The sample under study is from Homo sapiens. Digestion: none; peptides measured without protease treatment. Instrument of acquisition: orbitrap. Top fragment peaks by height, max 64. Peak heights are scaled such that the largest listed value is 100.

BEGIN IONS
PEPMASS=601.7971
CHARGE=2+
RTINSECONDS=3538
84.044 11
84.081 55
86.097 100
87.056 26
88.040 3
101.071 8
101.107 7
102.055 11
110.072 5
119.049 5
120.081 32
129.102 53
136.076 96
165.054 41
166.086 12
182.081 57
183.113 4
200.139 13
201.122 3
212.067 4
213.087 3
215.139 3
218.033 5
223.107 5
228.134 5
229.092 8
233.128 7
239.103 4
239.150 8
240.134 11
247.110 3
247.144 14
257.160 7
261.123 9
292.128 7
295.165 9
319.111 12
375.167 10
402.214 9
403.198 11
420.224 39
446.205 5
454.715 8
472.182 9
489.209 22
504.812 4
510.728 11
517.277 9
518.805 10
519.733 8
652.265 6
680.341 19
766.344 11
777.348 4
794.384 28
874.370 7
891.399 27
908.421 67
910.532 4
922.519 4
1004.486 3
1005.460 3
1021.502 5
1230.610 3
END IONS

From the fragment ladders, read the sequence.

Precursor m/z 601.7971 at 2+ works out to 1201.580 Da neutral mass.

With a proton (1.007) as the starting point, the b ladder from the N-terminus reads:
b2 257.160: +256.153 = a gap, perhaps K + Q
b3 420.224: +163.064 = Y
b4 517.277: +97.053 = P
b5 680.341: +163.064 = Y
b6 794.384: +114.043 = N
b7 908.421: +114.037 = N
b8 1021.502: +113.081 = L/I
Interval from the last b ion to the full peptide (MH+ less H2O): 163.07 = Y

Sequence with mass gaps: [gap 256.153]YPYNNLY. L is written for L/I.

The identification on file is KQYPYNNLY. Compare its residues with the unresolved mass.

KQ weighs 256.154, for the gap of 256.153.
The whole peptide comes to 1201.577 Da, against 1201.580 measured.

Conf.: 99%
Matched peaks: 84.044 = imm(Q-NH3), 84.081 = imm(K-NH3), 86.097 = imm(L/I), 87.056 = imm(N), 101.071 = imm(Q), 101.107 = a_1, 136.076 = imm(Y), 182.081 = y_1, 200.139 = NL-CO internal, 228.134 = NL internal, 229.092 = NN internal, 233.128 = YP-CO internal, 239.150 = b_2-H2O, 240.134 = b_2-NH3, 257.160 = b_2, 261.123 = YP internal, 292.128 = QY internal, 295.165 = y_2, 375.167 = PYN internal, 402.214 = b_3-H2O, 403.198 = b_3-NH3, 420.224 = b_3, 446.205 = b_7-NH3++, 454.715 = b_7++, 489.209 = PYNN internal, 517.277 = b_4, 680.341 = b_5, 766.344 = y_6-NH3, 794.384 = b_6, 891.399 = b_7-NH3, 908.421 = b_7, 1004.486 = b_8-NH3, 1021.502 = b_8